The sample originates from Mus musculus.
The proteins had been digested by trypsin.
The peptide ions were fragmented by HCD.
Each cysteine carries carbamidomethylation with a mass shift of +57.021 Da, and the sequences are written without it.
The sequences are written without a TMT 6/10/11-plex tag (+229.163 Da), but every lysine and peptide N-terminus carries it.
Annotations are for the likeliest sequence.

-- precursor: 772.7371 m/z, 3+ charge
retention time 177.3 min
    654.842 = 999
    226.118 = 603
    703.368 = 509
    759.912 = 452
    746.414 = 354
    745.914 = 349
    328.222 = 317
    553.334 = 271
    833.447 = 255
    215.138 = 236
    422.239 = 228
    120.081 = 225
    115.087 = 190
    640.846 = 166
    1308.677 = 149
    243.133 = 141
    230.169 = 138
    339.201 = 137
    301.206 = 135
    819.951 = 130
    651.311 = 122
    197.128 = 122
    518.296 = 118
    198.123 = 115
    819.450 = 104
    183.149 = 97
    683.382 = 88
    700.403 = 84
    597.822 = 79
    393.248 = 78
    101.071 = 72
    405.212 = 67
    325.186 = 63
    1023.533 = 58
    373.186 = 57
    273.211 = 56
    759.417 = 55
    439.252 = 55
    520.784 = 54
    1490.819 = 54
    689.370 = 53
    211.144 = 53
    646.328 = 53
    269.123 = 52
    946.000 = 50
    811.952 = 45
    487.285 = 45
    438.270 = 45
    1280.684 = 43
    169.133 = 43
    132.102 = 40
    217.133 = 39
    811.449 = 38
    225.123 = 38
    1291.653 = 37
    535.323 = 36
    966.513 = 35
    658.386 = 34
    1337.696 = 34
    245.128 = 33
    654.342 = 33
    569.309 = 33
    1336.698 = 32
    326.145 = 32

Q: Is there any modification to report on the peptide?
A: Yes, report phosphorylation on T17.

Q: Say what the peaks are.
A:
  132.102 y1 +L
  651.311 y5
  301.206 b1 +A
  487.285 b2 +W
  700.403 b4 +GR
  520.784 b7++ +PWG
  569.309 b8++ +P
  597.822 b9++ +G
  1308.677 b10 +N
  654.842 b10++
  703.368 b11++ +P
  759.912 b12++ +I
  833.447 b13++ +F
  946.000 b15++ +PQ
  215.138 y2-H3PO4
  328.222 y3-H3PO4
  553.334 y5-H3PO4
  683.382 b4-NH3
  966.513 b6-NH3
  1023.533 b7-NH3
  1291.653 b10-NH3
  646.328 b10-NH3++
  273.211 a1
  1280.684 a10
  183.149 internal PI-CO
  198.123 internal PQ-CO
  211.144 internal PI
  217.133 internal FP-CO
  226.118 internal PQ
  245.128 internal FP
  269.123 internal PGN
  325.186 internal NPI
  326.145 internal GPGN
  339.201 internal PQL
  373.186 internal FPQ
  101.071 immonium Q
  120.081 immonium F
  230.169 intact tag

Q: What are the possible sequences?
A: AWGRPWGPGNPIFPQLT[Phospho]L
Probability: 99%
Also possible: none found